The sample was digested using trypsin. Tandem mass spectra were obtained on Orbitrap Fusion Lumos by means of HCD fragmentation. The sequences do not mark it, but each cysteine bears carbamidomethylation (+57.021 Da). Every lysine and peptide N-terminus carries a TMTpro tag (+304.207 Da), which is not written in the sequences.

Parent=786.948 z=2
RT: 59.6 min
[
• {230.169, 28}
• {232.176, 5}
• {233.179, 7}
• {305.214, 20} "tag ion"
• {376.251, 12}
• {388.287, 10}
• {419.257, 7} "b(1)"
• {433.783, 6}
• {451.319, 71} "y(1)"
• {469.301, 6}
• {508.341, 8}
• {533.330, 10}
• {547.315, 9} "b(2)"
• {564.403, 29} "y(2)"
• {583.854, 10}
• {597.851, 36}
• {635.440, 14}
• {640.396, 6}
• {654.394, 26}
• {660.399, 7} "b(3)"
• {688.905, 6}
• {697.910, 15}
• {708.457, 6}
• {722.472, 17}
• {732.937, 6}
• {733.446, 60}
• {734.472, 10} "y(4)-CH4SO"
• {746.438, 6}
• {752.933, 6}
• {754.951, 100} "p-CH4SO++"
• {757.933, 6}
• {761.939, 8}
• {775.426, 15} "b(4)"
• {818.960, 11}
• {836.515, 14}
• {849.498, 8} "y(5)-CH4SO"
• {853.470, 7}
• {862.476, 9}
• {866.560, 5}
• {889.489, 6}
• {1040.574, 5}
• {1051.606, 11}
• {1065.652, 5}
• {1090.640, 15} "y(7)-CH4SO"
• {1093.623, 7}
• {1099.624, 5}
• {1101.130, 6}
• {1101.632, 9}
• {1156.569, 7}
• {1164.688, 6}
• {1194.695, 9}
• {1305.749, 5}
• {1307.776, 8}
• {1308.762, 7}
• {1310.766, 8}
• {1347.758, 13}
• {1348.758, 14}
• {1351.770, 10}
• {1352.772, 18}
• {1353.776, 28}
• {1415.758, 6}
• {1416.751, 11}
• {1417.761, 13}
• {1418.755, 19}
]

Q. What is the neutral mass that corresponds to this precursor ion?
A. 1571.881 Da, the result of (m/z minus 1.00728) times 2.

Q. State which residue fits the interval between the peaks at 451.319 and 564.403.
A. Gap of 113.084 observed, consistent with residue mass 113.084 for leucine or isoleucine (L/I).

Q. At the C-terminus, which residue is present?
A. Lysine, written K.

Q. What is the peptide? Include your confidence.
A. NQIDM(+15.99)SLK (0.99)
Further peaks fit a co-eluting peptide: KEAQELSQNSAIK/3 at m/z 786.80, with y(3) 635.440, y(4) 722.472, y(5) 836.515, b(2) 866.560, y(7) 1051.606, b(4) 1065.652, y(8) 1164.688, b(5) 1194.695, b(6) 1307.776